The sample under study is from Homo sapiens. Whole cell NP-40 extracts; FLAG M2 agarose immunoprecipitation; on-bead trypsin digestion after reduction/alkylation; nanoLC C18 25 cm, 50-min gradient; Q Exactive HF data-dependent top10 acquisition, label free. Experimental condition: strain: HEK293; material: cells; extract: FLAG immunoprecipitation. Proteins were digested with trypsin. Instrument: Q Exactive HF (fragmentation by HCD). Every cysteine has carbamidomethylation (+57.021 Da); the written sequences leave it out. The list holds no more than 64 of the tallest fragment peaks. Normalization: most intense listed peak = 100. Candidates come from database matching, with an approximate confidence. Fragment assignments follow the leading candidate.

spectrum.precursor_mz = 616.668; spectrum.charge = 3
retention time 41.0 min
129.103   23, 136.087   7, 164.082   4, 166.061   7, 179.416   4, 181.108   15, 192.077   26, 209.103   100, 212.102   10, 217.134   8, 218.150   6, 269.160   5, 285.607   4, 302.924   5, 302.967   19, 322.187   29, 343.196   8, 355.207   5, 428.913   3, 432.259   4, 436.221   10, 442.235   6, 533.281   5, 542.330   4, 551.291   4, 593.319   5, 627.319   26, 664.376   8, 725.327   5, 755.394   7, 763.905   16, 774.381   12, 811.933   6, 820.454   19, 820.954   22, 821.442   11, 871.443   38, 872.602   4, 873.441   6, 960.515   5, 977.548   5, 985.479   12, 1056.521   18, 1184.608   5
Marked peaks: 218.150 y2 | 355.207 y3 | 442.235 y4 | 627.319 y7 | 774.381 y8 | 871.443 y9 | 436.221 y9²⁺ | 985.479 y10 | 1056.521 y11 | 1184.608 y12 | 763.905 y16²⁺ | 820.454 y17²⁺ | 209.103 b2 | 322.187 b3 | 551.291 b6 | 664.376 b7 | 432.259 b9²⁺ | 977.548 b10 | 129.103 y1-H2O | 755.394 y16-NH3²⁺ | 811.933 y17-NH3²⁺ | 533.281 b6-H2O | 960.515 b10-NH3 | 181.108 a2 | 212.102 internal-NP | 343.196 internal-LGTA | 820.954 y17²⁺+i
Proposed peptide: AHLGTALKANPFGGASHAK [99%]
PTMs: none | Cleavages seen: 12 of 18 | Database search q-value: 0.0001 | Source protein: Small ribosomal subunit protein uS12 (RPS23, P62266) | Stretches of unproven order: A1-H2, G4-A6, G13-A15, A18-K19